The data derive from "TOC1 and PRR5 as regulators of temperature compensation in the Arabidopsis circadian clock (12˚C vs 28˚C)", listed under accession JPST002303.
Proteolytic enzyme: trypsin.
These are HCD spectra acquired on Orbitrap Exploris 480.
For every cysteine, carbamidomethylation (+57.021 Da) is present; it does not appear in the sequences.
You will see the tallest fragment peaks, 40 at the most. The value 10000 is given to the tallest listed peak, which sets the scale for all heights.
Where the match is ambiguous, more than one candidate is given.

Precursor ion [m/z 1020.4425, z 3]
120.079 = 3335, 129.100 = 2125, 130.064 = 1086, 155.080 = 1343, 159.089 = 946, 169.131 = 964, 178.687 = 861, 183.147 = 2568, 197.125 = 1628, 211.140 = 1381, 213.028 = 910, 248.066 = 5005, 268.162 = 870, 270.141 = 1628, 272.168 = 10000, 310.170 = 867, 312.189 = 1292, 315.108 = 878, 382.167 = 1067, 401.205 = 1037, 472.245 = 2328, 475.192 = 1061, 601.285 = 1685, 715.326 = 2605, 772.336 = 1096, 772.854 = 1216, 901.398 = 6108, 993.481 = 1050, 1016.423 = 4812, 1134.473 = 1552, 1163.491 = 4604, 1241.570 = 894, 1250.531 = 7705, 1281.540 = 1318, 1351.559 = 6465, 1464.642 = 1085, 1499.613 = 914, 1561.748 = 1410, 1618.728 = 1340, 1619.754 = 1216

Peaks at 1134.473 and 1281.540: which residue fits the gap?
A gap of 147.067 fits phenylalanine (F), residue mass 147.068.

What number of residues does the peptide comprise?
26 residues in total.

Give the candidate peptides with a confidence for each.
1. SCLNSNKNSEFCGPLTSFDWNEAEPR - firm

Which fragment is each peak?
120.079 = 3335 [imm F], 129.100 = 2125 [?], 130.064 = 1086 [?], 155.080 = 1343 [internal GP], 159.089 = 946 [imm W], 169.131 = 964 [?], 178.687 = 861 [?], 183.147 = 2568 [internal PL-CO], 197.125 = 1628 [?], 211.140 = 1381 [internal PL], 213.028 = 910 [?], 248.066 = 5005 [b2], 268.162 = 870 [internal GPL], 270.141 = 1628 [?], 272.168 = 10000 [y2], 310.170 = 867 [?], 312.189 = 1292 [internal PLT], 315.108 = 878 [internal CGP], 382.167 = 1067 [?], 401.205 = 1037 [y3], 472.245 = 2328 [y4], 475.192 = 1061 [b4], 601.285 = 1685 [y5], 715.326 = 2605 [y6], 772.336 = 1096 [?], 772.854 = 1216 [y13-NH3++], 901.398 = 6108 [y7], 993.481 = 1050 [?], 1016.423 = 4812 [y8], 1134.473 = 1552 [b10], 1163.491 = 4604 [y9], 1241.570 = 894 [?], 1250.531 = 7705 [y10], 1281.540 = 1318 [b11], 1351.559 = 6465 [y11], 1464.642 = 1085 [y12], 1499.613 = 914 [?], 1561.748 = 1410 [?], 1618.728 = 1340 [y14], 1619.754 = 1216 [?]

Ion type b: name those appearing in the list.
b2, b4, b10 and b11.

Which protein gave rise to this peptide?
WD repeat-containing protein LWD1 (LWD1, Q9LPV9), residues 124 to 149.